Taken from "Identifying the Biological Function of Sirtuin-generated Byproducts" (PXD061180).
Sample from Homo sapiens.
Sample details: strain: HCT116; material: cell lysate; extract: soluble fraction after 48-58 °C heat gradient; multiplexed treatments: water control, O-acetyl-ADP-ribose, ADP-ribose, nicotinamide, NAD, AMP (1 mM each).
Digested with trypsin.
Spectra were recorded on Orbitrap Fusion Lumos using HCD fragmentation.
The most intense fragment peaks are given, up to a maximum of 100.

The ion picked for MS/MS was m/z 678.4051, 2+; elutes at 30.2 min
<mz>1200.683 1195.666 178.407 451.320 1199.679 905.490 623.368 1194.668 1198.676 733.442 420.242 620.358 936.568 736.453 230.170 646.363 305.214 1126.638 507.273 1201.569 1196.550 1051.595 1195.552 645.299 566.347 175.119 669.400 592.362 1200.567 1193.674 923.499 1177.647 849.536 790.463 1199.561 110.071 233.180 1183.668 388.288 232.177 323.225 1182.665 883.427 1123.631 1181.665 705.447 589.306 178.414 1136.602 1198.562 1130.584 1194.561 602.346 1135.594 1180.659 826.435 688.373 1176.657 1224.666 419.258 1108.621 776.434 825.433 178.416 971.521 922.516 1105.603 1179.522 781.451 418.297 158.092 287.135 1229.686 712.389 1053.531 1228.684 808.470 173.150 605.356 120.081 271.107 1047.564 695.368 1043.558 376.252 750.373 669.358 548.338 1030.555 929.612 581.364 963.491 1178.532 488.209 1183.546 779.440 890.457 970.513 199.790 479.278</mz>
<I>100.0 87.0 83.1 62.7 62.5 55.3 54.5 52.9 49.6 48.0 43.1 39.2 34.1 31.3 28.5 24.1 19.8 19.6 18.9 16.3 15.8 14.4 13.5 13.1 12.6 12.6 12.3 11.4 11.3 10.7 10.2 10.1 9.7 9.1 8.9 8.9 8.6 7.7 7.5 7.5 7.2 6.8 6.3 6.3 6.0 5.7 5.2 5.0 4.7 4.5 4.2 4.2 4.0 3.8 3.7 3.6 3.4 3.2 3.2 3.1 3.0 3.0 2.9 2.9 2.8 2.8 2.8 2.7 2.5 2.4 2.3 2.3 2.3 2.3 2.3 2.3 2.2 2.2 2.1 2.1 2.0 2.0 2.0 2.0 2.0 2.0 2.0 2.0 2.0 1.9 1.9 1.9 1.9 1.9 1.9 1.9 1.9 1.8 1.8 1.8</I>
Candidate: (+304.21)-DSLLGDK(+304.21) - 90%; alternatively (+304.21)-DSLIGDK(+304.21) - 5%
These differ only by I and L, which have the same mass.
Monoisotopic mass: 1354.7953 Da | Error: +0.2 ppm | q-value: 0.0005 | Precursor neutral mass: 1354.796 Da
Assigned peaks under the best match: y1 451.320, y2 566.347, y3 623.368, y4 736.453, y5 849.536, y6 936.568, b1 420.242, b2 507.273, b3 620.358, b4 733.442, b5 790.463, b6 905.490, y2-18 548.338, y3-18 605.356, b3-18 602.346, a2 479.278, a3 592.362, a4 705.447, precursor-18(2+) 669.400, tag ion 305.214